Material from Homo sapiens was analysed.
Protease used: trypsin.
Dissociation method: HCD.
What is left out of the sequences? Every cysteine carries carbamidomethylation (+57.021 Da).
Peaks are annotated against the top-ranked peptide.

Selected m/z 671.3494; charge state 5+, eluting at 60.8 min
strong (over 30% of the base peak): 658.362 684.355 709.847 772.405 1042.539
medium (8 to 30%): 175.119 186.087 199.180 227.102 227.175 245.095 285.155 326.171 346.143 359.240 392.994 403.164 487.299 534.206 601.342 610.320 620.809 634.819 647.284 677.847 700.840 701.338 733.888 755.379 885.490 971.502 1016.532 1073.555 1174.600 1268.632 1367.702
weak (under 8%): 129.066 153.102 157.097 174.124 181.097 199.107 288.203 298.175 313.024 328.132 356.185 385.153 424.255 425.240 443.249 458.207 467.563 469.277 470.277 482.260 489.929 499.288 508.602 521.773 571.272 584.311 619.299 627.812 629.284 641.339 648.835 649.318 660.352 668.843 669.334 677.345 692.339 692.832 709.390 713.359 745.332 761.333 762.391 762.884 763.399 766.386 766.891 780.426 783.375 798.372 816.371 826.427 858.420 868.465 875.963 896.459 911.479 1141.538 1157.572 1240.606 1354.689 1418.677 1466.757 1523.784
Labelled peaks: y1 +R at 175.119; y2 +I at 288.203; y3 +A at 359.240; y4 +Q at 487.299; y5 +N at 601.342; y6 +G at 658.362; y7 +N at 772.405; y8 +I at 885.490; y8^2 at 443.249; y9 +M at 1016.532; y10 +G at 1073.555; y11 +T at 1174.600; y13 +PM[+15.9949] at 1418.677; y13^2 at 709.847; y14^2 +I at 766.386; b2 +LL at 227.175; b7 at 858.420; b8 +I at 971.502; b9 +A at 1042.539; b9^2 at 521.773; b11 +PE at 1268.632; b11^2 at 634.819; b12 +V at 1367.702; b12^2 at 684.355; b13 +V at 1466.757; b13^2 at 733.888; b14 +G at 1523.784; b15^2 +Q at 826.427; b16^2 +V at 875.963; b17^2 +A at 911.479; y4-NH3 at 470.277; y5-NH3 at 584.311; y6-NH3 at 641.339; y7-NH3 at 755.379; y8-NH3 at 868.465; y11-NH3 at 1157.572; y13-CH4SO at 1354.689; y13-CH4SO^2 at 677.847; y13-H2O^2 at 700.840; y13-NH3^2 at 701.338; a2 at 199.180; internal VG at 157.097; internal GQ at 186.087; internal PE-CO at 199.107; internal PE at 227.102; internal PM[+15.9949] at 245.095; internal VGQ at 285.155; internal PEV at 326.171; internal PM[+15.9949]T-H2O at 328.132; internal PM[+15.9949]T at 346.143; internal PM[+15.9949]TG at 403.164; internal PEVV at 425.240; internal PEVVG at 482.260; internal PM[+15.9949]TGM at 534.206; internal PEVVGQ at 610.320; y14^2+i at 766.891
Best hit: LLEYMAHIAPEVVGQVAIPM[+15.9949]TGMINGNQAIR
Est. probability: 99%
Not ruled out: none in contention
Modified residues: oxidation on M20
Theoretical neutral mass: 3351.7142 Da
Error: -1.1 ppm
Protein's organism: Homo sapiens
Precursor neutral mass: 3351.711 Da
Order taken from the database: E3-H7, P10-E11, P19-M20